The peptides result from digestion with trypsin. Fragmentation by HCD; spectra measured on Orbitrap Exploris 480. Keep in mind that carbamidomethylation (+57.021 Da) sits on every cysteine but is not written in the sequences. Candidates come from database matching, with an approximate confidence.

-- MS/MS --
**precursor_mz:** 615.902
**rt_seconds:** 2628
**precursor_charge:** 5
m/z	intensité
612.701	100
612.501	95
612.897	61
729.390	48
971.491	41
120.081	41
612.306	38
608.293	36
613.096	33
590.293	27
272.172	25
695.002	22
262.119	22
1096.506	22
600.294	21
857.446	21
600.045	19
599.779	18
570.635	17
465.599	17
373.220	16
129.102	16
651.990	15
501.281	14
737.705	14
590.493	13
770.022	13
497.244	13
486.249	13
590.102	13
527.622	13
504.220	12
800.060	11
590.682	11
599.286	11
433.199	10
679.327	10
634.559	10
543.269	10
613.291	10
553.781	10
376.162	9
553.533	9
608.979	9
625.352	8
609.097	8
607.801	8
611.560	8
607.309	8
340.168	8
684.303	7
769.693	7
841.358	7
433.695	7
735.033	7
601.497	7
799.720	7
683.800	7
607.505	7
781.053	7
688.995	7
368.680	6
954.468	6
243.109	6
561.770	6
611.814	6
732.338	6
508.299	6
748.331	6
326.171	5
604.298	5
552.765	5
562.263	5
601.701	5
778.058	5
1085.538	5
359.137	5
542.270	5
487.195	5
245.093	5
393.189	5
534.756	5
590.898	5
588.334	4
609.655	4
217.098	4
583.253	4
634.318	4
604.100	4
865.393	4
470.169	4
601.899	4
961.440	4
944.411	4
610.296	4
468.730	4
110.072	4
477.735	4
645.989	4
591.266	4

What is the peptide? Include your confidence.
ERQQHGEKEEDEGEQPRPFPFPRPR
Confidence: 99%
Could also be: nothing close

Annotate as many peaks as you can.
mz,ion
110.072,imm H
120.081,imm F
272.172,y2
340.168,b5 2+
368.680,b6 2+
433.199,b7 2+
465.599,y11 3+
497.244,b8 2+
508.299,y4-NH3
527.622,y13 3+
542.270,b4
552.765,b9-H2O 2+
561.770,b9 2+
570.635,y14 3+
608.979,y15 3+
612.306,parent-H2O 5+
612.501,parent-NH3 5+
612.701,parent-NH3 5+ 13C
612.897,parent-NH3 5+ 13C2
613.096,parent-NH3 5+ 13C3
625.352,y10-NH3 2+
651.990,y16 3+
679.327,b5
683.800,b11 2+
684.303,b11 2+ 13C
695.002,y17 3+
737.705,y18 3+
748.331,b12 2+
769.693,b19 3+
770.022,b19 3+ 13C
799.720,y20 3+
800.060,y20 3+ 13C
841.358,b14 2+
865.393,b7

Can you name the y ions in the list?
y2, y11, y13, y14, y15, y16, y17, y18 and y20.

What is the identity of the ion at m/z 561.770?
That peak, m/z 561.770, is b9 2+: the first 9 residues (ERQQHGEKE), charge 2+.

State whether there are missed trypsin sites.
Count: 2. Location: after R2 and K8.